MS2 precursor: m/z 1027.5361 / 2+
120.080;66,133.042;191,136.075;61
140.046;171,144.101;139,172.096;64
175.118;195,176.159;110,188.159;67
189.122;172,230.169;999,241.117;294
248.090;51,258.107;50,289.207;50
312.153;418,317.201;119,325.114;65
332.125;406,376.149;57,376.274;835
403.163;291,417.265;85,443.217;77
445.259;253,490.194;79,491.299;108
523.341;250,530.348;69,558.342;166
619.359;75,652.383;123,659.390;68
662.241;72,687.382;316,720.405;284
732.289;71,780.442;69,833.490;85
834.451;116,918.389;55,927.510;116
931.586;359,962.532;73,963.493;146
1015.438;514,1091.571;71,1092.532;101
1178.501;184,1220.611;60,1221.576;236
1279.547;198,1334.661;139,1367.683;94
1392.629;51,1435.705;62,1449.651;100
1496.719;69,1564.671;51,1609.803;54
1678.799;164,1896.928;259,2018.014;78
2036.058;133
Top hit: [TMT6plex]-SQLEFEEEITQDK[TMT6plex], 0.99
PTMs: a TMT 6/10/11-plex tag on the N-terminus and a TMT 6/10/11-plex tag on K13 | Chemical formula: C84[13C]8H146N18[15N]2O32 | Mass error: -2.2 ppm | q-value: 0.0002 | Source protein: Anoctamin (NEMVEDRAFT_v1g79192, A7REV0) | Order not fixed by the main ion series: none
Peak labels: Imm-F (120.08); cleaved tag (230.17); a1 (289.21); b1 (317.20); y1 (376.27); a2 (417.27); b2 (445.26); y2 (491.30); a3 (530.35); b3 (558.34); y3 (619.36); a4 (659.39); b4 (687.38); y4 (720.41); y5 (833.49); b5 (834.45); y6 (962.53); b6 (963.49); y7 (1091.57); b7 (1092.53); y8 (1220.61); b8 (1221.58); b9 (1334.66); y9 (1367.68); b10 (1435.71); y10 (1496.72); y11 (1609.80); b12 (1678.80)

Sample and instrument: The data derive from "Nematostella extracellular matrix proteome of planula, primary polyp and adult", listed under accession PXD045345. Sample organism: Nematostella vectensis. Conditions of this sample: material: decellularized mesoglea (extracellular matrix). The digesting enzyme was trypsin. MS instrument: Q Exactive.